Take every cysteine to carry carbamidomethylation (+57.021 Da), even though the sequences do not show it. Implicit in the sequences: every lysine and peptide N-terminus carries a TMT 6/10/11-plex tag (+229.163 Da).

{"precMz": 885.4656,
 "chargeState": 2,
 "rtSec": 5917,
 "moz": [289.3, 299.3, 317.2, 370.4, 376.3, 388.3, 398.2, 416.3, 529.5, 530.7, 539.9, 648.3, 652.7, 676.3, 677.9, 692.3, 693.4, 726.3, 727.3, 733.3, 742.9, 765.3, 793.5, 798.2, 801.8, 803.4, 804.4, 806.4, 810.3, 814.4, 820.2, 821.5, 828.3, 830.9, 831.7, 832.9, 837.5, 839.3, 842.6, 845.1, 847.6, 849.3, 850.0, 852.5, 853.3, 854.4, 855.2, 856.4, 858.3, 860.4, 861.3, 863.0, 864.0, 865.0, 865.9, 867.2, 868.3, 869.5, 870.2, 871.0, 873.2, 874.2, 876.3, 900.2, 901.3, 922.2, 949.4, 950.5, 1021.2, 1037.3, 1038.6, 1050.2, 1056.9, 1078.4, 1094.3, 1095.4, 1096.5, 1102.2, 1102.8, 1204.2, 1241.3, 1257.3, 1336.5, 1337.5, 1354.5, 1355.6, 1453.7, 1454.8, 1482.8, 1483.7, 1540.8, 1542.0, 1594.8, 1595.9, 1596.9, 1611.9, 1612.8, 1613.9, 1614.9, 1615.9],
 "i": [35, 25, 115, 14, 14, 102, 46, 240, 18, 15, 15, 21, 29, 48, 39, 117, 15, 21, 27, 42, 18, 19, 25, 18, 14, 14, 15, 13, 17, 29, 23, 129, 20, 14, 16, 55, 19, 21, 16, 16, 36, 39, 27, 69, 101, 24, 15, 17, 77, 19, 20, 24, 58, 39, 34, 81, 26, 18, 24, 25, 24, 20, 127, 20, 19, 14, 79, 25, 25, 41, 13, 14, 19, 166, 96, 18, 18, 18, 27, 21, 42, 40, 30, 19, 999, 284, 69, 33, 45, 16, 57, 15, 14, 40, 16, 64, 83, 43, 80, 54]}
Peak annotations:
ion	m/z
y5+	692.3
y6+ +E	821.5
y9+ +GSE	1094.3
y11+ +PY	1354.5
y12+ +V	1453.7
y12++	727.3
b1+ +S	317.2
b4+ +VPY	676.3
b5+ +G	733.3
b7+ +SE	949.4
b8+ +E	1078.4
b11+ +YLQ	1482.8
b12+ +L	1595.9
a1+	289.3
a2+	388.3
a4+	648.3
b2+ or y3+	416.3
prec-H2O++	876.3
y5+ 13C	693.4
y9+ 13C	1095.4
y11+ 13C	1355.6
y12+ 13C	1454.8
b11+ 13C	1483.7
b12+ 13C	1596.9
Top candidate: SVPYGSEEYLQLR
How sure: confident
Molecular formula: C77[13C]4H125N18[15N]O25
Calculated monoisotopic mass: 1768.9199 Da
Intensity explained: 56%
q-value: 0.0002
Protein match: AarF domain-containing protein kinase 1 (ADCK1, Q86TW2)
Residues: 59-71
Residues whose order the peaks leave open: P3-Y4, S6-E7, Y9-Q11

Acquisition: Sample source (organism): Homo sapiens. Experimental condition: run type: fraction series; material: hiPSC-derived pancreatic endocrine cells and adult pancreatic islets (mixed in TMT pool); extract: basic pH reversed-phase peptide fraction. Protein digestion was performed with trypsin. Instrument: Orbitrap Fusion (fragmentation by CID). Fragment m/z values are accurate only to about 0.5.